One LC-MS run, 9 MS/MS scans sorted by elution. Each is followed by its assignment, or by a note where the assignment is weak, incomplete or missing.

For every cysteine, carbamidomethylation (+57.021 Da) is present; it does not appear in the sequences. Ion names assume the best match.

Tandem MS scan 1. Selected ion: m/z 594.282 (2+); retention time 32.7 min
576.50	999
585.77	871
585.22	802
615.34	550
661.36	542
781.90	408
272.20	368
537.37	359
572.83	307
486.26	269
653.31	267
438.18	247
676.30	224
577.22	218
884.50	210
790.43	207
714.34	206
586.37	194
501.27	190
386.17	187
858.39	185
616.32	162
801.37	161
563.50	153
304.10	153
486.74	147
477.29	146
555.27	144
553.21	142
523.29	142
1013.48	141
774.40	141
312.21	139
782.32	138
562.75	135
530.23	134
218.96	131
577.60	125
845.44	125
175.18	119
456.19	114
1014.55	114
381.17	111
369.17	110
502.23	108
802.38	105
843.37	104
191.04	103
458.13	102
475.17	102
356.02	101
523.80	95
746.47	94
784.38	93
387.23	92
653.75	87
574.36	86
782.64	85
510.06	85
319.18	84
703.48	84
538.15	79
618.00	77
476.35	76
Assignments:
- y1+, 175.18
- y2+, 272.20
- y3+, 386.17
- y4+, 501.27
- y5+, 615.34
- y6+, 714.34
- y7+, 801.37
- y8+, 858.39
- y9++, 486.26
- b10+, 1013.48
- b3-H2O+, 312.21
- b5-H2O+, 456.19
- b6-H2O+, 555.27
- a8+, 774.40
- b4-H2O+ or y3-NH3+, 369.17
- b8-H2O+ or y7-NH3+, 784.38
- precursor-H2O++, 585.22
- y5+ 13C, 616.32
- b10+ 13C, 1014.55
Candidates, best first:
#1 ESLGSVNDNPR (0.99)
Modified residues: none; Bonds covered: 9 of 10; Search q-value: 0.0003; From protein: Galactose-1-phosphate uridyl transferase N-terminal domain-containing protein (AB1Y20_000416, A0AB34K4U2); Organism: Prymnesium parvum; Precursor neutral mass: 1186.549 Da; Residues whose order the peaks leave open: E1-S2

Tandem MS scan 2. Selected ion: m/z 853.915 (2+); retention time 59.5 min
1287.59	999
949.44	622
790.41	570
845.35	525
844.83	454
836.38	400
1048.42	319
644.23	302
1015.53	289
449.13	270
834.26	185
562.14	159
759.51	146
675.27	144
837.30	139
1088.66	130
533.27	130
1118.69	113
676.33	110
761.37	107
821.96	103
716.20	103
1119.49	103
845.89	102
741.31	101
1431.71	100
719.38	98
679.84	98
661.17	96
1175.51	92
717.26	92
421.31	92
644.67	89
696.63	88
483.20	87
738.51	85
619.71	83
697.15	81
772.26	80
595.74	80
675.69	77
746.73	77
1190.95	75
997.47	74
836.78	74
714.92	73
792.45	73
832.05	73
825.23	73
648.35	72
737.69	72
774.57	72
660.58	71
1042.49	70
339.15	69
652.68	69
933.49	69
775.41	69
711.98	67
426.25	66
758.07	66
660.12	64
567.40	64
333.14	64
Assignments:
- y3+, 449.13
- y4+, 562.14
- y5+, 675.27
- y6+, 774.57
- y11++, 696.63
- b8+, 933.49
- b4-NH3+, 426.25
- b9-NH3+, 1015.53
- precursor-H2O++, 844.83
Candidates, best first:
#1 QSVQM[Oxidation]NTQVLINCR (0.75)
#2 GAGGSGFQGGKGAARDGTR (0.05)
Another sequence also explains some of the peaks.
Precursor neutral mass: 1705.815 Da

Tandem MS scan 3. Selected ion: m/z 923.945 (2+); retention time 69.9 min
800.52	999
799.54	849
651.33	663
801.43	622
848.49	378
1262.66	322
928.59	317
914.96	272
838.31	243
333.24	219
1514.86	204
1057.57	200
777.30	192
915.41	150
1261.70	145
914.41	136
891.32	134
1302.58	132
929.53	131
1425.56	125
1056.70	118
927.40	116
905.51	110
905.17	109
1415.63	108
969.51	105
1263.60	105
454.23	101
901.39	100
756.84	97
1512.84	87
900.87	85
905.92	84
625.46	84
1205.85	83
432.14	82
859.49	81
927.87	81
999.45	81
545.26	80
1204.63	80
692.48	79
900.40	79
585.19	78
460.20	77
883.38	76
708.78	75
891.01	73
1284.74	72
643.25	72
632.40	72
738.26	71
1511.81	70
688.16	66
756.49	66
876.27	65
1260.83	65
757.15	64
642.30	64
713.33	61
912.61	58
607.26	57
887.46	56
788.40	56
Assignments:
- y3+, 333.24
- y5+, 545.26
- y7+, 848.49
- y10+, 1204.63
- y11++, 651.33
- y12++, 708.78
- b6+, 643.25
- b7+, 756.49
- b9+, 999.45
- b11+, 1302.58
- b13+, 1514.86
- b6-H2O+, 625.46
- b7-H2O+, 738.26
- b14-H2O++, 799.54
- precursor-H2O++, 914.96
Candidates, best first:
#1 VTTEDPIQDFRPDTGR (0.90)
Modified residues: none; Bonds covered: 7 of 15; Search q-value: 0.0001; From protein: Pyruvate carboxylase (AB1Y20_000691, A0AB34K658); Organism: Prymnesium parvum; Precursor neutral mass: 1845.875 Da; Residues whose order the peaks leave open: V1-E4, Q8-D9, F10-R11, P12-D13, T14-R16

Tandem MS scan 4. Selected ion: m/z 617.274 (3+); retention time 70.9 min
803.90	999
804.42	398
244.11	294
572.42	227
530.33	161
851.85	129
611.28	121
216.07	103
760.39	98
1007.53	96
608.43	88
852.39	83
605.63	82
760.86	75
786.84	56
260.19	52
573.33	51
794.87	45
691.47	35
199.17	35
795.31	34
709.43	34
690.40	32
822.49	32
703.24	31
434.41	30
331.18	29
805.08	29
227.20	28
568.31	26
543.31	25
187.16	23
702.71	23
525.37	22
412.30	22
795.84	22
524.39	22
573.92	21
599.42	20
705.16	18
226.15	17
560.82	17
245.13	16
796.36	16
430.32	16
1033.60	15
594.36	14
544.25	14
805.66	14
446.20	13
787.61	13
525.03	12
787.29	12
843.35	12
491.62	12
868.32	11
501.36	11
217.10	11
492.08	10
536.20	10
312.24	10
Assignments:
- y2+, 260.19
- y7++, 434.41
- y11++, 702.71
- y12++, 760.39
- y13++, 803.90
- b2+, 244.11
- b3+, 331.18
- b14++, 852.39
- y13-H2O++, 794.87
- y13-H2O+++, 530.33
- b13-H2O++, 786.84
- a2+, 216.07
- precursor-H2O+++, 611.28
Candidates, best first:
#1 GWSDCVYDNHQVEIK (0.99)
Modified residues: only the fixed ones; Bonds covered: 6 of 14; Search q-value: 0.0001; From protein: Uncharacterized protein (AB1Y20_011375, A0AB34IPZ0); Organism: Prymnesium parvum; Precursor neutral mass: 1848.800 Da; Residues whose order the peaks leave open: G1-W2, C5-D8, N9-E13

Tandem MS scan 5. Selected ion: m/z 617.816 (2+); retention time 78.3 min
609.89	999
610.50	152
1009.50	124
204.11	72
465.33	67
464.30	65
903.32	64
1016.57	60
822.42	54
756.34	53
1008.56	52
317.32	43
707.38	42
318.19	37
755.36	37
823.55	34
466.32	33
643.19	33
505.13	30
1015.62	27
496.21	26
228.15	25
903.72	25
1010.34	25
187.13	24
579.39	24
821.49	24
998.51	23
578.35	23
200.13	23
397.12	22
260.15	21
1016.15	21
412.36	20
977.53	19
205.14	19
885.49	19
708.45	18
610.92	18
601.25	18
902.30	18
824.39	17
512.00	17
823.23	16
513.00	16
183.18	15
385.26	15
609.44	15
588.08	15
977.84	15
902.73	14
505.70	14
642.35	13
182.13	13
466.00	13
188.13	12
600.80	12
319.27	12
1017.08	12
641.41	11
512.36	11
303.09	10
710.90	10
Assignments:
- y2+, 204.11
- y3+, 317.32
- y4+, 464.30
- y7+, 821.49
- b2+, 228.15
- y2-NH3+, 187.13
- b4-NH3+, 397.12
- a2+, 200.13
Candidates, best first:
#1 QVGEDELFLGK (0.90)
Modified residues: none; Bonds covered: 5 of 10; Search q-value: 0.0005; From protein: Uncharacterized protein (AB1Y20_013992, A0AB34IHB8); Organism: Prymnesium parvum; Precursor neutral mass: 1233.617 Da; Residues whose order the peaks leave open: Q1-V2, G3-E4, D5-L7, G10-K11

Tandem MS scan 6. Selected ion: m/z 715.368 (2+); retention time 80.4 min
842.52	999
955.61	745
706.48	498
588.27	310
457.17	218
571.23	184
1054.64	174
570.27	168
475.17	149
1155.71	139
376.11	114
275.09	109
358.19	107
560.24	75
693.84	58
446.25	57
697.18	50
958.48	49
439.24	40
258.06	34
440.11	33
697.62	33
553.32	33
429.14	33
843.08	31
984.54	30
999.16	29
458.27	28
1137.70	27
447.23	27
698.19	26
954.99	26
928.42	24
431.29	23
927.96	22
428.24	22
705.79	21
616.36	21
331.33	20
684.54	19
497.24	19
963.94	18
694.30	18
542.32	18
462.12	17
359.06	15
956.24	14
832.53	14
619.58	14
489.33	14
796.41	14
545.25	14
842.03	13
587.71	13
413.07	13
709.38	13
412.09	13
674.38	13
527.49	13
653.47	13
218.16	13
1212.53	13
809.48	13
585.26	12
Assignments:
- y2+, 218.16
- y4+, 446.25
- y6+, 616.36
- y8+, 842.52
- y9+, 955.61
- y10+, 1054.64
- y11+, 1155.71
- b2+, 275.09
- b3+, 376.11
- b4+, 475.17
- b5+, 588.27
- b9+, 984.54
- y4-H2O+, 428.24
- y11-H2O+, 1137.70
- b2-NH3+, 258.06
- b3-H2O+, 358.19
- b4-H2O+, 457.17
- b5-H2O+, 570.27
- b5-NH3+, 571.23
- a5+, 560.24
- precursor-H2O++, 706.48
Candidates, best first:
#1 CNTVLPEAVDLAK (0.99)
Modified residues: only the fixed ones; Bonds covered: 7 of 12; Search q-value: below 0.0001; From protein: Triosephosphate isomerase (AB1Y20_005136, A0AB34J5P9); Organism: Prymnesium parvum; Precursor neutral mass: 1428.721 Da; Residues whose order the peaks leave open: C1-N2, P6-E7, A8-V9, D10-L11, A12-K13

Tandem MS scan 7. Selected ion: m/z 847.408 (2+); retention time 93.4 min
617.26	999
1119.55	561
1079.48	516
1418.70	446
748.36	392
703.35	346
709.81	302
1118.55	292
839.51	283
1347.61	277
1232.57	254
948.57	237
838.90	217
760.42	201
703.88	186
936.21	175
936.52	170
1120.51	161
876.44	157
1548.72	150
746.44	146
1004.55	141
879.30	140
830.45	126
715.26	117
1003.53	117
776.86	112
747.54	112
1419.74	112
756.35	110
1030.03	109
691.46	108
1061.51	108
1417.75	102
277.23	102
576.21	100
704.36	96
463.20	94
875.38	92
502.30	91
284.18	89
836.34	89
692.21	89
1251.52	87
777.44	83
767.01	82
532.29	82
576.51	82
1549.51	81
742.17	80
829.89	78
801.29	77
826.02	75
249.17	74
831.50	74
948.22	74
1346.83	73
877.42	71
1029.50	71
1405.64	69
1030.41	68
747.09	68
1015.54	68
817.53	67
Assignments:
- y4+, 502.30
- y5+, 617.26
- y6+, 746.44
- y7+, 875.38
- y8+, 1003.53
- y9+, 1118.55
- y11+, 1346.83
- y12+, 1417.75
- y12++, 709.81
- b2+, 277.23
- b4+, 463.20
- b5+, 576.21
- b6+, 691.46
- b8+, 948.57
- b7-H2O+, 801.29
- a2+, 249.17
Candidates, best first:
#1 YLADLDQEEDELIK (0.99)
Modified residues: none; Bonds covered: 9 of 13; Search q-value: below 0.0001; From protein: Ubiquitin-like domain-containing protein (AB1Y20_001126, A0AB34K7C0); Organism: Prymnesium parvum; Precursor neutral mass: 1692.801 Da; Residues whose order the peaks leave open: Y1-L2, E11-K14

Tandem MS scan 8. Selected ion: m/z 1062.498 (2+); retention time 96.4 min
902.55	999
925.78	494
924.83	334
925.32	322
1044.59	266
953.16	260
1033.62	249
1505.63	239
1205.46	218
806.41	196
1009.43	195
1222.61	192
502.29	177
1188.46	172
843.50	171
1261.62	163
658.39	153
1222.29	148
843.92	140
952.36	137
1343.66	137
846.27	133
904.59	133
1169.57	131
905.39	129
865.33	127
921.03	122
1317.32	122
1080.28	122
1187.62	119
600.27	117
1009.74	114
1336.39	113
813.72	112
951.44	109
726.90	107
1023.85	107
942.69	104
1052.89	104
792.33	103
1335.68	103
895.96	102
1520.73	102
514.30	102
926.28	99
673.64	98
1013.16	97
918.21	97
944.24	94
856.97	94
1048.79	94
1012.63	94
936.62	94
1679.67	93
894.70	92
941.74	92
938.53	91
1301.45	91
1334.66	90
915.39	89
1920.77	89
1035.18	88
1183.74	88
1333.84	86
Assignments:
- y5+, 502.29
- y7+, 658.39
- y9+, 902.55
- y10+, 1033.62
- y12+, 1261.62
- b6+, 792.33
- b10+, 1222.61
- b17+, 1920.77
- b7-NH3+, 846.27
- b10-NH3+, 1205.46
- b11-H2O+, 1301.45
- b13-H2O+, 1505.63
Candidates, best first:
#1 FCLEQNANNMPFGVAQVGK (0.90)
Modified residues: only the fixed ones; Bonds covered: 7 of 18; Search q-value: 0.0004; From protein: glycine--tRNA ligase (AB1Y20_018884, A0AB34JPR1); Organism: Prymnesium parvum; Precursor neutral mass: 2122.981 Da; Residues whose order the peaks leave open: F1-N6, P11-F12, G13-V14, A15-V17, G18-K19

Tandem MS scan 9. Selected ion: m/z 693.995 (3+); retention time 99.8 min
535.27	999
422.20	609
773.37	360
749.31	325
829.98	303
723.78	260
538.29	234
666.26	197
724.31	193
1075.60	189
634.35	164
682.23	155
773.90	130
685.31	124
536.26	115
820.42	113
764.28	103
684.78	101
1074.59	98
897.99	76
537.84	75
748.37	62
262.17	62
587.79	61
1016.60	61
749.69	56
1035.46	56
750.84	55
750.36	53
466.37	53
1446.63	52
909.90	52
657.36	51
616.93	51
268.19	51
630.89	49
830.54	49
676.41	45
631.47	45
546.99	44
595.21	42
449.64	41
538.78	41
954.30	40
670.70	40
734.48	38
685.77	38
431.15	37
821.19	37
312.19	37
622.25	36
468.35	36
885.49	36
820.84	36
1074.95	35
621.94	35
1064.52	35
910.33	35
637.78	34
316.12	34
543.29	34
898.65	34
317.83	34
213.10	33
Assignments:
- y2+, 262.17
- y3+, 422.20
- y4+, 535.27
- y5+, 634.35
- y5++, 317.83
- y6+, 749.31
- y7+, 820.42
- y9+, 1064.52
- y15++, 897.99
- b8+, 885.49
- b9+, 1016.60
- b12++, 666.26
- b13+, 1446.63
- b13++, 723.78
- b14++, 773.37
- b15++, 829.98
- b16++, 909.90
- b11-H2O++, 621.94
- b12-H2O++, 657.36
- b14-H2O++, 764.28
- y4+ 13C, 536.26
Candidates, best first:
#1 ATLLTTHFMDEADVLCSR (0.99)
Modified residues: only the fixed ones; Bonds covered: 9 of 17; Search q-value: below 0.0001; Precursor neutral mass: 2078.963 Da; Residues whose order the peaks leave open: A1-L3, L4-F8, D10-E11, S17-R18

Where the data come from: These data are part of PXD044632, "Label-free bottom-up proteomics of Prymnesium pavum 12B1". Sample source (organism): Prymnesium parvum. Bottom-up label-free proteomics of the haptophyte alga Prymnesium parvum strain 12B1, aimed at finding tryptic peptides that confirm expression of the putative giant PKZILLA polyketide synthase proteins. One cell pellet was digested and injected three times as technical replicates. Conditions of this sample: strain: 12B1; material: lyophilized cell pellet; extract: tryptic peptides (urea/SDS lysate). The protein sample was treated with trypsin for digestion. Instrument: Orbitrap Fusion (fragmentation by CID). Fragment m/z values are accurate only to about 0.5.